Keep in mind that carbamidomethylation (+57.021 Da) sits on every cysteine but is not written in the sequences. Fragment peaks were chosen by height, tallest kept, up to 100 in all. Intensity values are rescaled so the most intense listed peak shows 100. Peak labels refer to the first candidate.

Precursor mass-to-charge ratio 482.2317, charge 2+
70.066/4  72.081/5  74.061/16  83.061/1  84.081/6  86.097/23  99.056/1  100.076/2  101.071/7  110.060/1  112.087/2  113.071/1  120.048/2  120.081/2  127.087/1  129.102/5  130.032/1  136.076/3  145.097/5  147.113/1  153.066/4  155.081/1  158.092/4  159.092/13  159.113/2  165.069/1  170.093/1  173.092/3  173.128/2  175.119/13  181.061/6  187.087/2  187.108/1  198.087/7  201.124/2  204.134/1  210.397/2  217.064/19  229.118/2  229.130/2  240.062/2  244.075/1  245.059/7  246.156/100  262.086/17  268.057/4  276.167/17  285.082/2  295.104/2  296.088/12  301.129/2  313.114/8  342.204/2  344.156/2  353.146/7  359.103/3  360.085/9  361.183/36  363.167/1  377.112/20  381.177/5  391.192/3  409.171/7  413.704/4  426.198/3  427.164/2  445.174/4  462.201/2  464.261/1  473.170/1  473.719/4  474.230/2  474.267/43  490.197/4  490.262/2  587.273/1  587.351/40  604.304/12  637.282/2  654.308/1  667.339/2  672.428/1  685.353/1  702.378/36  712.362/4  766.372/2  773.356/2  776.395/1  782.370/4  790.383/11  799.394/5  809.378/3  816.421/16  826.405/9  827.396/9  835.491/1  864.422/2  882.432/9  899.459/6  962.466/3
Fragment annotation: 175.119 y1 +R, 246.156 y2 +A, 361.183 y3 +D, 474.267 y4 +L, 587.351 y5 +L, 702.378 y6 +D, 816.421 y7 +N, 262.086 b2 +M[Oxidation]N, 377.112 b3 +D, 490.197 b4 +L, 158.092 y1-NH3, 229.130 y2-NH3, 344.156 y3-NH3, 685.353 y6-NH3, 799.394 y7-NH3, 198.087 b2-CH4SO, 244.075 b2-H2O, 245.059 b2-NH3, 313.114 b3-CH4SO, 359.103 b3-H2O, 360.085 b3-NH3, 426.198 b4-CH4SO, 473.170 b4-NH3, 654.308 b6-CH4SO, 120.048 a1, 462.201 a4, 473.719 parent-NH3++, 201.124 int DL-CO, 229.118 int DL, 342.204 int DLL, 86.097 imm(L/I), 112.087 imm(R-NH3)
Matches:
- M[Oxidation]NDLLDAR | 99%
Modifications: oxidation on M1
Molecular formula: C38H66N12O15S
Calculated mass: 962.4491 Da
Mass error: -0.3 ppm
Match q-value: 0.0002
Protein match: Phosphate transporter subunit ATP-binding component of ABC superfamily (pstB, A0A2K5ATB6)
Protein positions: 91-98
Organism: Candidatus Nitrosocaldus
Observed mass: 962.449 Da
Order not shown by the fragments: none

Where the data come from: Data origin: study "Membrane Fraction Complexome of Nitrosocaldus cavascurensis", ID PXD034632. Source organism: Candidatus Nitrosocaldus cavascurensis. Experimental condition: material: cell membrane fraction; medium: freshwater medium with 1 mM ammonium chloride and 1 mM pyruvate; setting: bioreactor batch culture at 68 °C, pH 7.0; extract: n-dodecyl-beta-D-maltoside solubilized membrane proteins, blue-native PAGE gel bands. The protease here was trypsin. The peptides were measured on Q Exactive HF. Peaks come from MaxQuant's processed lists, in which most multiply charged fragments are given as 1+.